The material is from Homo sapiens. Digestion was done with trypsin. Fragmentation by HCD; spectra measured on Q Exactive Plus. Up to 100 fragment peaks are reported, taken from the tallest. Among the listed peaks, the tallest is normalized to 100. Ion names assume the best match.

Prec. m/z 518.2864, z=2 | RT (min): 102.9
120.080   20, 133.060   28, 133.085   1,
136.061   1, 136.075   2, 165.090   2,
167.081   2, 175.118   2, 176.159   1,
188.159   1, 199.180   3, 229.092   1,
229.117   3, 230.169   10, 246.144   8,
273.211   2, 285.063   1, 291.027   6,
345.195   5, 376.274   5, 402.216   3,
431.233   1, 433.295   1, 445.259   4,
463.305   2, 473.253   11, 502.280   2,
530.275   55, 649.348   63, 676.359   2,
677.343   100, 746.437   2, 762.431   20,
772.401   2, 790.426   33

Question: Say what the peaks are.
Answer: b5 (677.343), a5 (649.348), b4 (530.275), b6 (790.426), y1 (133.060), a6 (762.431), imm(F) (120.080), b3 (473.253), tag ion (230.169), y2 (246.144), b1 (345.195), a3 (445.259), y2-17 (229.117), b2 (402.216), a4 (502.280)

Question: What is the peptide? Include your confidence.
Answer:
1. (tmt)-DGAGFLIN - 99%

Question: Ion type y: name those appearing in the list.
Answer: y1 and y2.

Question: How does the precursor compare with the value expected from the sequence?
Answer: We calculate m/z 518.2873, so the error is -1.6 ppm.

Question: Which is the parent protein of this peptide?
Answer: Elongation factor 2 (EEF2, P13639), residues 94 to 101.